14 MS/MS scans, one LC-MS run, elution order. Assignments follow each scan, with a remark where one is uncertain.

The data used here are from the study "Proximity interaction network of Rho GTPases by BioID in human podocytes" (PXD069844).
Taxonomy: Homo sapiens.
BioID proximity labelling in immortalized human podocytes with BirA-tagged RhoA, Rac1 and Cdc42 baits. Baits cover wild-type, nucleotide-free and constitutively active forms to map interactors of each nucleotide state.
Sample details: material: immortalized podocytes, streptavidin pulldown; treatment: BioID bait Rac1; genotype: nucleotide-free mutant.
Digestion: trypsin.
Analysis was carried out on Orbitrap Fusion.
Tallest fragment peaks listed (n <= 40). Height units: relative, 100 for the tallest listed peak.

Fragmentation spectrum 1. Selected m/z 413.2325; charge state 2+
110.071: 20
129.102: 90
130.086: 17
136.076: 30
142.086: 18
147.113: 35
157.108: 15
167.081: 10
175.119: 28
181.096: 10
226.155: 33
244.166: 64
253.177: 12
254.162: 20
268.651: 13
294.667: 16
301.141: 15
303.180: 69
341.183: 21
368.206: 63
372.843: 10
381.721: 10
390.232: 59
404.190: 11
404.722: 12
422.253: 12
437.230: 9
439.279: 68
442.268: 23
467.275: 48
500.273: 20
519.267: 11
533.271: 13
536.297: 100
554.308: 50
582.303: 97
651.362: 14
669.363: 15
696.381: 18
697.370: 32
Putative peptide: RPNVS(fo)PK (prob. 90%)
Calculated mass: 824.4505 Da
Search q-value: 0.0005
From protein: Cell growth-regulating nucleolar protein (LYAR, Q9NX58)
Annotated peaks:
  129.10 y1-H2O
  130.09 y1-NH3
  147.11 y1
  226.16 y2-H2O
  244.17 y2
  254.16 b2
  341.18 y3-H2O
  368.21 b3
  404.72 precursor-NH3^2
  439.28 a4
  467.28 b4
  554.31 a5
  582.30 b5
  669.36 y6

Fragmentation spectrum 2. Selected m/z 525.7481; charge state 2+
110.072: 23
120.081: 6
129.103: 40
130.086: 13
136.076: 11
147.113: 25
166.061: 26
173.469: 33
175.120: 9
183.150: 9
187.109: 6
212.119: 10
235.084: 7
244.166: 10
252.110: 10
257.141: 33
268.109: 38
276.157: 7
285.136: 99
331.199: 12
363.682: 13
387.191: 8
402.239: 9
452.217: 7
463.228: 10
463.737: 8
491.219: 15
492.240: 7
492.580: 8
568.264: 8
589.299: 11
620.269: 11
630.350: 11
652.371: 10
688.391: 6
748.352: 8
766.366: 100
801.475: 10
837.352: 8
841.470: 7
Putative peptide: FHPTYEEK (prob. 99%)
Calculated mass: 1049.4818 Da
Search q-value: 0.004
From protein: Golgi resident protein GCP60 (ACBD3, Q9H3P7)
Annotated peaks:
  110.07 immonium H
  120.08 immonium F
  129.10 y1-H2O
  130.09 y1-NH3
  136.08 immonium Y
  147.11 y1
  257.14 a2
  276.16 y2
  285.14 b2
  387.19 y3-H2O
  452.22 y7^2
  491.22 internal-PTYE
  568.26 y4
  748.35 y6-H2O
  766.37 y6

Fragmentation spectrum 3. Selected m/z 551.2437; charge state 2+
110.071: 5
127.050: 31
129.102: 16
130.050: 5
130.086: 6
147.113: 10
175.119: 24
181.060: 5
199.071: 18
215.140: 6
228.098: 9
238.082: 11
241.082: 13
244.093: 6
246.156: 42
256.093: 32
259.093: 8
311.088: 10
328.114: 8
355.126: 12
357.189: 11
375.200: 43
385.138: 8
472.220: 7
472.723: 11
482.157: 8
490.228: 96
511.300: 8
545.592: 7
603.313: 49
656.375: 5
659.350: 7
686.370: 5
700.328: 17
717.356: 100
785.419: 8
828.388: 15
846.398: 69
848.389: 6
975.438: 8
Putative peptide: GS(-h2o)EENLDEAR (prob. 85%)
Calculated mass: 1100.4734 Da
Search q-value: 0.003
From protein: Alpha-adducin (ADD1, P35611)
Annotated peaks:
  127.05 b2
  175.12 y1
  181.06 internal-S(-h2o)E-H2O
  199.07 internal-S(-h2o)E
  228.10 a3
  238.08 b3-H2O
  241.08 internal-EE-H2O
  244.09 internal-EN
  246.16 y2
  256.09 b3
  259.09 internal-EE
  328.11 internal-S(-h2o)EE
  357.19 y3-H2O
  375.20 y3
  385.14 b4
  472.22 y4-H2O
  482.16 b5-NH3
  490.23 y4
  603.31 y5
  700.33 y6-NH3
  717.36 y6
  828.39 y7-H2O
  846.40 y7
  975.44 y8

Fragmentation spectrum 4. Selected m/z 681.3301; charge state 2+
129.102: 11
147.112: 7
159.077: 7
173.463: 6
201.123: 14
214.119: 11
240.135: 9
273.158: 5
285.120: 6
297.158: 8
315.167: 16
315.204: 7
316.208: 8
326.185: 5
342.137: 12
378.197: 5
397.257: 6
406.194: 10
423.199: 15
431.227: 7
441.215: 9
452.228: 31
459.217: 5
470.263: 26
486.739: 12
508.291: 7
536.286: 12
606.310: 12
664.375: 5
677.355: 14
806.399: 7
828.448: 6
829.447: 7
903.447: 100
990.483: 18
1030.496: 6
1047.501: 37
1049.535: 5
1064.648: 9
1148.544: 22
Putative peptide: GGVTGSPEASIS(fo)GSK (prob. 40%); else GGVTGSPEASISGS(fo)K (prob. 25%); else GGVTGSPEAS(fo)ISGSK (prob. 25%)
From protein: Neuroblast differentiation-associated protein AHNAK (AHNAK, Q09666)
Annotated peaks (first sequence):
  129.10 y1-H2O
  147.11 y1
  159.08 internal-TG
  201.12 internal-VT
  214.12 b3
  273.16 y3-H2O
  297.16 b4-H2O
  315.17 b4
  406.19 y4
  431.23 a6
  441.22 b6-H2O
  452.23 y9^2
  459.22 b6
  486.74 y10-H2O^2
  606.31 y6
  677.36 y7
  806.40 y8
  903.45 y9
  990.48 y10
  1047.50 y11
  1148.54 y12

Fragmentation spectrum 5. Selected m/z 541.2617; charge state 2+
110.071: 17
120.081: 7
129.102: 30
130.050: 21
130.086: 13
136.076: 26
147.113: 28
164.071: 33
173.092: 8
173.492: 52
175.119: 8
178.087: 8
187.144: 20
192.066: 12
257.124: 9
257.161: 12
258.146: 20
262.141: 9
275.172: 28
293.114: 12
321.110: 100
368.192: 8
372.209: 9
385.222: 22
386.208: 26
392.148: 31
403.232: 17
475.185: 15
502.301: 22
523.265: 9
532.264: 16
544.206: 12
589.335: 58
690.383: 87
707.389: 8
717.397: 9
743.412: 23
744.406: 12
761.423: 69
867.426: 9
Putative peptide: (fo)-YEATSVQQK (prob. 90%)
Calculated mass: 1080.5088 Da
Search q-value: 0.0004
From protein: Torsin-1A-interacting protein 1 (TOR1AIP1, Q5JTV8)
Annotated peaks:
  129.10 y1-H2O
  130.09 y1-NH3
  136.08 immonium Y
  147.11 y1
  164.07 a1
  173.09 internal-AT
  192.07 b1
  257.12 internal-QQ
  257.16 y2-H2O
  258.15 y2-NH3
  275.17 y2
  293.11 a2
  321.11 b2
  372.21 y7-H2O^2
  385.22 y3-H2O
  386.21 y3-NH3
  392.15 b3
  403.23 y3
  475.19 b4-H2O
  502.30 y4
  532.26 precursor-H2O^2
  589.34 y5
  690.38 y6
  743.41 y7-H2O
  761.42 y7

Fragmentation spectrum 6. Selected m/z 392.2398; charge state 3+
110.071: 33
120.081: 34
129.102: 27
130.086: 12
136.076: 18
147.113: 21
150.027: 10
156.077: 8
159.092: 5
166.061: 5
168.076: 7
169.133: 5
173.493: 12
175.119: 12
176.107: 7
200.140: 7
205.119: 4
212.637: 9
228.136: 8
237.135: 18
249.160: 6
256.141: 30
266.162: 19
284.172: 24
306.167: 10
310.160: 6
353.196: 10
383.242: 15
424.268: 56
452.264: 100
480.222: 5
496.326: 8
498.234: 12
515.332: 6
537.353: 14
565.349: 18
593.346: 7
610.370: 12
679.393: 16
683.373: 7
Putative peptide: (fo)-ARPVINIVHK (prob. 85%)
Calculated mass: 1173.6982 Da
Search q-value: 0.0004
From protein: Integrin alpha-3 (ITGA3, P26006)
Annotated peaks:
  110.07 immonium H
  129.10 y1-H2O
  130.09 y1-NH3
  147.11 y1
  200.14 internal-IN-CO
  228.14 internal-IN
  237.14 internal-VH
  256.14 b2
  266.16 y2-H2O
  284.17 y2
  353.20 b3
  383.24 y3
  424.27 a4
  452.26 b4
  496.33 y4
  537.35 a5
  565.35 b5
  593.35 y5-NH3
  610.37 y5
  679.39 b6

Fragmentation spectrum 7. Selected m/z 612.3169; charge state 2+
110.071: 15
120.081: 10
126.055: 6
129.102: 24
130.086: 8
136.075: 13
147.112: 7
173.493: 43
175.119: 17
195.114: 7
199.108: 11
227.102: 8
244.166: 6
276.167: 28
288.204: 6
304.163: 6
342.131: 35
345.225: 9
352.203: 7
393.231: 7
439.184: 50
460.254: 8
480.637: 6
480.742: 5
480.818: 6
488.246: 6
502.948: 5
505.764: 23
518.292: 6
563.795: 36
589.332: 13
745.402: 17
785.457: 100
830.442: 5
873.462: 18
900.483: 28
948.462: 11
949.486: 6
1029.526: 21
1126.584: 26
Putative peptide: PPEDPVALETR (prob. 99%)
Calculated mass: 1222.6194 Da
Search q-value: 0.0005
From protein: KN motif and ankyrin repeat domain-containing protein 2 (KANK2, Q63ZY3)
Annotated peaks:
  175.12 y1
  195.11 b2
  199.11 internal-PE-CO
  227.10 internal-PE
  276.17 y2
  342.13 internal-PED
  393.23 y7^2
  439.18 b4
  518.29 y4
  563.80 y10^2
  589.33 y5
  785.46 y7
  900.48 y8
  948.46 b9
  1029.53 y9
  1126.58 y10

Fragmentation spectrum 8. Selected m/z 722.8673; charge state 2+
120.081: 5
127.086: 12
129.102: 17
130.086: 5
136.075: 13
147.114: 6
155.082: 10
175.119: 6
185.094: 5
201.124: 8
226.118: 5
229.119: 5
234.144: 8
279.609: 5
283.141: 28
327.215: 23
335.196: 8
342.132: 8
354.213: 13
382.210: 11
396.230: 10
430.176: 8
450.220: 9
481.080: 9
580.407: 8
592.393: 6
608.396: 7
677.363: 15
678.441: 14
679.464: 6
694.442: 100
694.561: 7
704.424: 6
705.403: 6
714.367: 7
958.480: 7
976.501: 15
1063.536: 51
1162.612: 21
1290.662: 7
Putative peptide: GPQVSS(fo)ALNLDTSK (prob. 85%)
Calculated mass: 1443.7205 Da
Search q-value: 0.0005
From protein: Neuroblast differentiation-associated protein AHNAK (AHNAK, Q09666)
Annotated peaks:
  127.09 a2
  129.10 y1-H2O
  130.09 y1-NH3
  147.11 y1
  155.08 b2
  234.14 y2
  283.14 b3
  335.20 y3
  354.21 a4
  382.21 b4
  450.22 y4
  714.37 precursor-NH3^2
  958.48 y9-H2O
  976.50 y9
  1063.54 y10
  1162.61 y11
  1290.66 y12

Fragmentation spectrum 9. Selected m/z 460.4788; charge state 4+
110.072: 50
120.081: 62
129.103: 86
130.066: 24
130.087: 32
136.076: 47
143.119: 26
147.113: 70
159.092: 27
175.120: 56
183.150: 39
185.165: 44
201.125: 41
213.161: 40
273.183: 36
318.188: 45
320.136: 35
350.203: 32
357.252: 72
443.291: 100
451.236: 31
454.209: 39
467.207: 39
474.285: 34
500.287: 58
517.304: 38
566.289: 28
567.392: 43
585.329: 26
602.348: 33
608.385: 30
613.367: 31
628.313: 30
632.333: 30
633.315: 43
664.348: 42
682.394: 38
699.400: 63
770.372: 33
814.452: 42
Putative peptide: (fo)-HATFVDGLSIHHSFSR (prob. 40%)
Annotated peaks:
  110.07 immonium H
  120.08 immonium F
  175.12 y1
  320.14 b3-H2O
  467.21 b4-H2O
  628.31 y11^2
  633.32 y5
  770.37 y6

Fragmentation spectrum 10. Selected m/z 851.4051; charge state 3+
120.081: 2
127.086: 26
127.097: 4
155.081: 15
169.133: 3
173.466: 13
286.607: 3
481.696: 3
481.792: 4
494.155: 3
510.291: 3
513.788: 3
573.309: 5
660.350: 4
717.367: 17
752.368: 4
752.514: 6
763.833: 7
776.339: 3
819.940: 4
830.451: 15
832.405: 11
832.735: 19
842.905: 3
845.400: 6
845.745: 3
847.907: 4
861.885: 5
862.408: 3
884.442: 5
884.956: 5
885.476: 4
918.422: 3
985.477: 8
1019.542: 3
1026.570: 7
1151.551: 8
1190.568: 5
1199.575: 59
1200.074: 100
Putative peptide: GPPD(-h2o)FSSDEEREPTPVLGSGAAAAGR (prob. 20%); else GPPDFS(-h2o)SDEEREPTPVLGSGAAAAGR (prob. 10%)
Annotated peaks (first sequence):
  120.08 immonium F
  127.09 a2
  155.08 b2
  513.79 y12^2
  573.31 y7
  660.35 y8
  717.37 y9
  763.83 b14^2
  819.94 y17^2
  830.45 y10
  845.40 precursor-H2O^3
  845.75 precursor-NH3^3
  861.89 b16^2
  884.44 y18^2
  918.42 b17^2
  985.48 y20^2
  1026.57 y12
  1190.57 y24-H2O^2
  1199.58 y24^2
  1200.07 y24^2 13C

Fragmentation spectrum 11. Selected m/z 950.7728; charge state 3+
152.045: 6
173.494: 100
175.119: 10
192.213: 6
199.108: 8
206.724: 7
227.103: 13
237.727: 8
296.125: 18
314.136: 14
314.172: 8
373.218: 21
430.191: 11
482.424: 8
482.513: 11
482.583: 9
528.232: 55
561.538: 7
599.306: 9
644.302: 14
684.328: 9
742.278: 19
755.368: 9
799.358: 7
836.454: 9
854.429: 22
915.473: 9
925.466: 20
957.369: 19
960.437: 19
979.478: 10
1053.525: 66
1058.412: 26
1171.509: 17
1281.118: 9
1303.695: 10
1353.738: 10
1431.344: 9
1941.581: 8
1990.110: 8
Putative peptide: APSAGLEEVAQPESVDVITSQSDS(ph)PTR (prob. 80%); else APSAGLEEVAQPESVDVITSQS(ph)DSPTR (prob. 10%)
From protein: Actin remodeling regulator NHS (NHS, Q6T4R5)
Annotated peaks (first sequence):
  175.12 y1
  199.11 internal-PT
  227.10 internal-PE
  296.13 internal-PES-H2O
  314.14 internal-PES
  314.17 internal-VDV
  373.22 y3
  528.23 internal-PESVD
  644.30 y6-H3PO4
  742.28 y6
  755.37 b8
  854.43 b9
  925.47 b10
  957.37 y8
  960.44 y9-H3PO4
  1053.53 b11
  1058.41 y9
  1171.51 y10

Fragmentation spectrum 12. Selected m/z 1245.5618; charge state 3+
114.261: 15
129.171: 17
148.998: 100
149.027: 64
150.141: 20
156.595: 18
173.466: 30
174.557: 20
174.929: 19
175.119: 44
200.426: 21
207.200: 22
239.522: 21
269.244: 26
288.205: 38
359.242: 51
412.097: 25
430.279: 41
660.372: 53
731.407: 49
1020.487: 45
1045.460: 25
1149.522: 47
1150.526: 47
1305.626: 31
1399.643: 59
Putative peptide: VVGSADAGQYNLEITDAELSDDASYEC(cm)QATEAALR via the M+1 peak (prob. 90%)
Calculated mass: 3732.6585 Da
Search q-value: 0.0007
From protein: Kin of IRRE-like protein 1 (KIRREL1, Q96J84)
Annotated peaks:
  175.12 y1
  288.21 y2
  359.24 y3
  430.28 y4
  660.37 y6
  731.41 y7
  1020.49 y9
  1045.46 b11-NH3
  1149.52 y10
  1150.53 y10 13C
  1399.64 y12

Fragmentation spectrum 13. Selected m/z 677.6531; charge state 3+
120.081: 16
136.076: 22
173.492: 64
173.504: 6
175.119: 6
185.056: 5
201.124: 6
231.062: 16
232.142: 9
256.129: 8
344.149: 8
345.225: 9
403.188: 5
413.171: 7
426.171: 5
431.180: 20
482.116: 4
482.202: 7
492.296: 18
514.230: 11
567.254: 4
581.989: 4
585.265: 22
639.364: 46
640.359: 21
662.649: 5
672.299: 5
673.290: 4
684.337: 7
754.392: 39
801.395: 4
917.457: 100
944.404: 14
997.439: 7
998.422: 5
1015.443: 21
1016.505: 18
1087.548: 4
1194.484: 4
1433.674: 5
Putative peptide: N(deam)DLSPASSGNAVYDFFIGR (prob. 98%)
Calculated mass: 2029.9381 Da
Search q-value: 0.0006
From protein: Delta(14)-sterol reductase LBR (LBR, Q14739)
Annotated peaks:
  120.08 immonium F
  136.08 immonium Y
  175.12 y1
  201.12 internal-LS
  231.06 b2
  232.14 y2
  256.13 internal-SPA
  344.15 b3
  345.23 y3
  403.19 a4
  413.17 b4-H2O
  426.17 internal-YDF
  431.18 b4
  492.30 y4
  514.23 internal-PASSGN
  639.36 y5
  754.39 y6
  917.46 y7
  944.40 b10
  997.44 b11-H2O
  998.42 b11-NH3
  1015.44 b11
  1016.51 y8
  1087.55 y9

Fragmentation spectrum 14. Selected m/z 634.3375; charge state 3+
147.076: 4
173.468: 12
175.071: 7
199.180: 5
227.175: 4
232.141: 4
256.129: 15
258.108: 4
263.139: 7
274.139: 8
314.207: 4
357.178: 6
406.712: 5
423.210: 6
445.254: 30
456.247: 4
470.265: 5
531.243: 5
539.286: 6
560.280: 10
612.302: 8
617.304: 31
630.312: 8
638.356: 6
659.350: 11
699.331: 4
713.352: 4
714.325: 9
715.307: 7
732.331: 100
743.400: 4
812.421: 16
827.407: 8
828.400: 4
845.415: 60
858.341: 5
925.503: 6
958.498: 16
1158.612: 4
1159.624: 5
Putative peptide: SSVAADVISLLLN(deam)GDGGVGR (prob. 99%)
Calculated mass: 1899.9902 Da
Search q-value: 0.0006
From protein: Thrombomodulin (THBD, P07204)
Annotated peaks:
  147.08 a2
  175.07 b2
  199.18 internal-LL-CO
  227.18 internal-LL
  232.14 y2
  256.13 b3-H2O
  258.11 internal-AAD
  274.14 b3
  314.21 internal-ISL
  357.18 internal-VAAD
  423.21 y9^2
  445.25 y5
  531.24 b6
  560.28 y6
  612.30 b7-H2O
  617.30 y7
  630.31 b7
  714.33 y8-H2O
  715.31 y8-NH3
  732.33 y8
  743.40 b8
  812.42 b9-H2O
  827.41 y9-H2O
  845.42 y9
  925.50 b10-H2O
  958.50 y10
  1158.61 y12
  1159.62 y12 13C